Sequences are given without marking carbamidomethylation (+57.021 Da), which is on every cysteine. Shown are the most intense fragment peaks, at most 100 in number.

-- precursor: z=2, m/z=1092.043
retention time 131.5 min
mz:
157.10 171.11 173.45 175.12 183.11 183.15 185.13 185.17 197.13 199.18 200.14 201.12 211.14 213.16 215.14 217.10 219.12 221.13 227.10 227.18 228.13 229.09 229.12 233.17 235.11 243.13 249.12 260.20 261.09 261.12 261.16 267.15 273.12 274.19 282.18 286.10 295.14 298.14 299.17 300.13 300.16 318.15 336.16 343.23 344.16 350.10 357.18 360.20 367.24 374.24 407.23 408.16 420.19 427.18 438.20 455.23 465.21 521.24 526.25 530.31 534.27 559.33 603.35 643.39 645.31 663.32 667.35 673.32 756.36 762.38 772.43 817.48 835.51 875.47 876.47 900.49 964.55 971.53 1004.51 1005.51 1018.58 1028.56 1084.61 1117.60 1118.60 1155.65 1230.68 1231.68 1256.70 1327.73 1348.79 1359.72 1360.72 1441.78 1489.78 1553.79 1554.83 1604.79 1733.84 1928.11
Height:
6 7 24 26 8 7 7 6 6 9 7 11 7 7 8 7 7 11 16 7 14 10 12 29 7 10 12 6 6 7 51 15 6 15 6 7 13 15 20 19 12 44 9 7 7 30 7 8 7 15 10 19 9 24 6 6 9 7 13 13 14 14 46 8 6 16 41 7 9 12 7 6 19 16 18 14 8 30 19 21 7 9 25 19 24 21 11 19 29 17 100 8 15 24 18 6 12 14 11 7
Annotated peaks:
b2-H2O	217.10
b2	235.11
y2	260.20
b3-H2O	318.15
b3	336.16
y3-CH4SO	343.23
y3	407.23
b4-H2O	465.21
y5-CH4SO	603.35
y5	667.35
y7-CH4SO	817.48
y8-CH4SO	964.55
y8	1028.56
y13	1553.79
Proposed peptide: FSTFFPEAEVFTLPYM(ox)IK
Probability correct: 0.90
Modified residues: oxidation on M16
Bonds covered: 7 of 17
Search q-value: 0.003
From protein: Sialic acid-binding periplasmic protein SiaP (siaP, D5RBC6)
Residues: 94-111
Taxon: Fusobacterium nucleatum
Observed mass: 2182.071 Da
Likely interfering peptide: SDM(ox)VEDEELLELVEMEVR, charge 2, m/z 1091.00; its peaks: y1 175.12, y2 274.19, b3 350.10, y4 534.27, y5 663.32, y6 762.38, y7 875.47, y8 1004.51, y9 1117.60, y10 1230.68, y11 1359.72

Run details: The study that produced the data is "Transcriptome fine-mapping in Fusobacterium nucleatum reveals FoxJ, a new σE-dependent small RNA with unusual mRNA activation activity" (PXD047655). Biological source: Fusobacterium nucleatum subsp. nucleatum ATCC 23726. The sample: strain: ATCC 23726; material: cells; genome: NZ_CP028109.1. Digestion of the proteins employed trypsin. The instrument in this experiment was Orbitrap Fusion; ions were fragmented by HCD.